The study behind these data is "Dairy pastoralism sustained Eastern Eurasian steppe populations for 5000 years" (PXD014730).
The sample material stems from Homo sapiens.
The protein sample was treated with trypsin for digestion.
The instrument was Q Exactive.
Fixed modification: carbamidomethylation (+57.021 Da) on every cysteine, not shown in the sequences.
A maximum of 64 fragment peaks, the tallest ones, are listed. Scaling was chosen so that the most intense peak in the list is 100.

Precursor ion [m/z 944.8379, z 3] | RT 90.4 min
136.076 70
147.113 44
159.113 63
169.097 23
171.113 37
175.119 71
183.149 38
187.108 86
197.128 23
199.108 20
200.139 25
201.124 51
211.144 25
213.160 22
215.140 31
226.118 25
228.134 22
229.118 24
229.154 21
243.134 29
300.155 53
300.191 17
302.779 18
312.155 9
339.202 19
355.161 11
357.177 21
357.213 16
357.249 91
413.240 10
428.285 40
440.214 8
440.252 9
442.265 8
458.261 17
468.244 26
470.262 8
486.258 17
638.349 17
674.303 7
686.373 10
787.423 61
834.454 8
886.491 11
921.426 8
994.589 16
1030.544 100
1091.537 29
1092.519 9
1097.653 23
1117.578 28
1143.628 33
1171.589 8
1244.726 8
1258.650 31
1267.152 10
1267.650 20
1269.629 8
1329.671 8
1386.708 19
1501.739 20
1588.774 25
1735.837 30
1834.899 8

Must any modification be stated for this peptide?
Yes, it carries deamidation on Q5 and deamidation on N14.

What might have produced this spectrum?
SVLGQ[Deamidated]LGITKVFSN[Deamidated]GADLSGVTEEAPLK (0.99)

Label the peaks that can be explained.
147.113 [y1], 159.113 [a2], 169.097 [b2-H2O], 171.113 [internal LG], 183.149 [internal PL-CO], 187.108 [b2], 197.128 [internal IT-H2O], 201.124 [internal LS], 211.144 [internal PL], 213.160 [internal VL], 215.140 [internal IT], 229.118 [internal DL], 243.134 [internal Q[Deamidated]L], 300.155 [internal LGQ[Deamidated]], 300.191 [b3], 339.202 [b4-H2O], 357.177 [internal GQ[Deamidated]LG], 357.213 [b4], 357.249 [y3], 413.240 [internal LGQ[Deamidated]L], 428.285 [y4], 458.261 [a5], 468.244 [b5-H2O], 486.258 [b5], 638.349 [b7-H2O], 686.373 [y6], 787.423 [y7], 886.491 [y8], 1030.544 [y10], 1097.653 [b11], 1117.578 [y22^2+], 1143.628 [y11], 1244.726 [b12], 1258.650 [y12], 1267.152 [y25^2+], 1267.650 [y25^2+ iso1], 1386.708 [y14], 1501.739 [y15], 1588.774 [y16], 1735.837 [y17], 1834.899 [y18]